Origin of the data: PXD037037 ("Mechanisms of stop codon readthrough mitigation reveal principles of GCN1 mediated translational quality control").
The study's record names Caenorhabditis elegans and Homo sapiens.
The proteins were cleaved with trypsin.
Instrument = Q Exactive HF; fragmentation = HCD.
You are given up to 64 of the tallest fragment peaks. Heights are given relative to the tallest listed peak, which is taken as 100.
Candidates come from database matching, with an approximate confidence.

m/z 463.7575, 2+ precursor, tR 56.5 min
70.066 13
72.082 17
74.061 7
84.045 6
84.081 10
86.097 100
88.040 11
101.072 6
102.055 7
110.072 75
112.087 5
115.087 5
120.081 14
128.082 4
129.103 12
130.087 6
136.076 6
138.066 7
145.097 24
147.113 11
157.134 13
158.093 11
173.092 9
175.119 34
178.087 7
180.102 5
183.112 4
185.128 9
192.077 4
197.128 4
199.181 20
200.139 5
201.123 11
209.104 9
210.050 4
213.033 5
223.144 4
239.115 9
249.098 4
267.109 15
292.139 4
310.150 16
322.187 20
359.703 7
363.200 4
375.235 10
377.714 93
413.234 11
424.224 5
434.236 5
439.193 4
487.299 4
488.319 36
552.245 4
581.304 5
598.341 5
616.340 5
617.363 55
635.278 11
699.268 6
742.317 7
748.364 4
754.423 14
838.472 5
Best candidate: TAHELSLR [confident, 99%]
Calculated monoisotopic mass: 925.4981 Da | Precursor mass error: +2.5 ppm | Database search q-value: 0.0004 | Source protein: Large ribosomal subunit protein uL29 (rpl-35, P34662) | Residues: 96-103 | Observed mass: 925.500 Da | Peptide ends: one end was not made by the enzyme | Order not fixed by the main ion series: S6-L7
Marked peaks: 74.061 [a1]; 84.045 [E-H2O immonium]; 86.097 [L/I immonium]; 102.055 [E immonium]; 110.072 [H immonium]; 112.087 [R-NH3 immonium]; 145.097 [a2]; 158.093 [y1-NH3]; 173.092 [b2]; 175.119 [y1]; 183.112 [internal LS-H2O]; 201.123 [internal LS]; 209.104 [internal AH]; 239.115 [internal HE-CO]; 249.098 [internal HE-H2O]; 267.109 [internal HE]; 292.139 [b3-H2O]; 310.150 [b3]; 375.235 [y3]; 377.714 [y6^2]; 413.234 [y7^2]; 439.193 [b4]; 488.319 [y4]; 617.363 [y5]; 754.423 [y6]